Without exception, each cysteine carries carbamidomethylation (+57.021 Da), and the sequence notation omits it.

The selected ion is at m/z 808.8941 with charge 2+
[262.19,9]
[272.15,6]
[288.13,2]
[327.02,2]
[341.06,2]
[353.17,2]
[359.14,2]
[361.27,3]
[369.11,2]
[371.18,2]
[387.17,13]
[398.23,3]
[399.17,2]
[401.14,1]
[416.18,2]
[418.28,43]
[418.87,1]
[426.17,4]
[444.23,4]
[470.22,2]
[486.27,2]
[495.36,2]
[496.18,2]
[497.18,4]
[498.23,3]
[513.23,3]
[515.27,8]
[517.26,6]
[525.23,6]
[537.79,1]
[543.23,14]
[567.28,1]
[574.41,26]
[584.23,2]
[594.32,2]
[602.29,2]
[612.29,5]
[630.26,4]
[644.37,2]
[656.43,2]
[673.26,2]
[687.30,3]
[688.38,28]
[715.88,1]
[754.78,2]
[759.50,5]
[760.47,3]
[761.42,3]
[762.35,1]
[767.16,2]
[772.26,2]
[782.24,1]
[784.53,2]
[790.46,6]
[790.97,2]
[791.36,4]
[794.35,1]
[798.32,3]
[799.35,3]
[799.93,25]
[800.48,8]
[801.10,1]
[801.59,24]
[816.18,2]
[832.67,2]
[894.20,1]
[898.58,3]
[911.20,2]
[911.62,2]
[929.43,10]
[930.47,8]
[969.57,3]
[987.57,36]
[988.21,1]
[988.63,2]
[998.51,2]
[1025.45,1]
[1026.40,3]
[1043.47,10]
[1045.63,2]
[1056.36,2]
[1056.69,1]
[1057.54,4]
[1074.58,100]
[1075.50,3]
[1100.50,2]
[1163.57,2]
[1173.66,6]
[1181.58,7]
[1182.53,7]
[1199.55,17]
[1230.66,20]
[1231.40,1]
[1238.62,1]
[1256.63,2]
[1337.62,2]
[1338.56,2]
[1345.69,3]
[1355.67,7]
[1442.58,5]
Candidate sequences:
  VGDDGVSGELNGVGVSR	99%
Formula: C65H109N21O27
Calculated monoisotopic mass: 1615.7802 Da
Precursor mass error: -4.0 ppm
Organism: Prymnesium parvum
Order taken from the database: G2-D3, S16-R17
Peak annotations: y2 262.19, y3 361.27, y4 418.28, y5 517.26, y6 574.41, y7 688.38, y8 801.59, y10 987.57, y11 1074.58, y12 1173.66, y13 1230.66, y14 1345.69, y16²⁺ 759.50, b3 272.15, b4 387.17, b5 444.23, b6 543.23, b7 630.26, b8 687.30, b10 929.43, b11 1043.47, b13 1199.55, b14 1256.63, b15 1355.67, y8-NH3 784.53, y10-H2O 969.57, y11-NH3 1057.54, b5-H2O 426.17, b6-H2O 525.23, b7-H2O 612.29, b9-H2O 798.32, b11-NH3 1026.40, b13-H2O 1181.58, b13-NH3 1182.53, b15-H2O 1337.62, a6 515.27, a7 602.29, prec-H2O²⁺ 799.93, y11 isotope 1075.50

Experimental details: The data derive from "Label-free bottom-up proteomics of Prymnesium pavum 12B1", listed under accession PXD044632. The sample is from Prymnesium parvum. Sample conditions: strain: 12B1; material: lyophilized cell pellet; extract: tryptic peptides (urea/SDS lysate). The proteins had been digested by trypsin. Note that the data were acquired on Orbitrap Fusion with CID fragmentation. Fragment masses are of low resolution, good to about 0.5 m/z.